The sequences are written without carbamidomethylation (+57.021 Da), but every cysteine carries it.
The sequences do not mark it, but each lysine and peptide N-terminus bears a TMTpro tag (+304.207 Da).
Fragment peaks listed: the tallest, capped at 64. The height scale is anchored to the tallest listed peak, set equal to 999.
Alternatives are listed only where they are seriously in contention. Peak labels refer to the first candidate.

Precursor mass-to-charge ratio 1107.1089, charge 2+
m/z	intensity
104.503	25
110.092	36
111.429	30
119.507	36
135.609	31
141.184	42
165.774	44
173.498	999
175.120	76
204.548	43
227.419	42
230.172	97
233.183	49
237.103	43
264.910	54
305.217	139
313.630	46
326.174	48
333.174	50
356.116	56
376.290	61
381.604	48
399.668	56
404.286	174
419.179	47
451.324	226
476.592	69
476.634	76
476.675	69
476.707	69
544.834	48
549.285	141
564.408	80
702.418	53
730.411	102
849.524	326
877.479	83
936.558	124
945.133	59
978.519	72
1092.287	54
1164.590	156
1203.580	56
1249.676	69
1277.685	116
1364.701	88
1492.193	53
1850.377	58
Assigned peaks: y1 = 451.32 | y2 = 564.41 | y5 = 849.52 | y6 = 936.56 | b1 = 404.29 | b5 = 730.41 | b6 = 877.48 | b7 = 978.52 | b9 = 1164.59 | b10 = 1277.69 | b11 = 1364.70 | a1 = 376.29 | a5 = 702.42 | a10 = 1249.68 | tag ion = 305.22
ID: VTN[Ammonia-loss]GAFTGEISPGMIK
Confidence: moderate

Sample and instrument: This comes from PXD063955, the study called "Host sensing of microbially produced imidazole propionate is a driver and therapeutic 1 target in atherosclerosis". organism=Mus musculus. enzyme=trypsin. Instrument: Orbitrap Fusion, HCD.